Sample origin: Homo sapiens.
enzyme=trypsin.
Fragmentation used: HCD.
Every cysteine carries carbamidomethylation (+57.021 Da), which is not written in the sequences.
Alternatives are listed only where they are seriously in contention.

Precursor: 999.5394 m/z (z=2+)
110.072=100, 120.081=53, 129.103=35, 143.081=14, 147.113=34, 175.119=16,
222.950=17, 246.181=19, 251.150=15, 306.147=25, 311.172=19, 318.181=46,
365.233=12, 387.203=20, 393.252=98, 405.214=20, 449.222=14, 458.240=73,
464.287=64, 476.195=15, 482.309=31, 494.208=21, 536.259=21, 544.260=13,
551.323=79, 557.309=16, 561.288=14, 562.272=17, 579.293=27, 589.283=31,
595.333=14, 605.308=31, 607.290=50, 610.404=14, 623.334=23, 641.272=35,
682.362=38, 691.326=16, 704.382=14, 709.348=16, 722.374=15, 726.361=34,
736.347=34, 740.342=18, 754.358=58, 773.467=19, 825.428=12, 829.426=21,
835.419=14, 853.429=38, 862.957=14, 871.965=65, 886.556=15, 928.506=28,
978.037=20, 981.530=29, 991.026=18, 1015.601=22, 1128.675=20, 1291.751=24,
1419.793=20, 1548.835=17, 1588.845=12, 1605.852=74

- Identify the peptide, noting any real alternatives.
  {"[Carbamyl]-VLHGEQYLELYKPLPR": "90%"}

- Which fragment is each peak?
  {"H immonium": 110.072, "b(1)": 143.081, "y(1)": 175.119, "a(3)": 365.233, "internal QYL": 405.214, "y(4)": 482.309, "b(5)-H2O": 561.288, "b(5)": 579.293, "y(5)": 610.404, "y(6)": 773.467, "y(14)-H2O(2+)": 862.957, "y(14)(2+)": 871.965, "y(7)": 886.556, "y(15)(2+)": 928.506, "p-NH3(2+)": 991.026, "y(8)": 1015.601, "y(9)": 1128.675, "y(10)": 1291.751, "y(11)": 1419.793, "y(12)": 1548.835, "y(13)-NH3": 1588.845, "y(13)": 1605.852}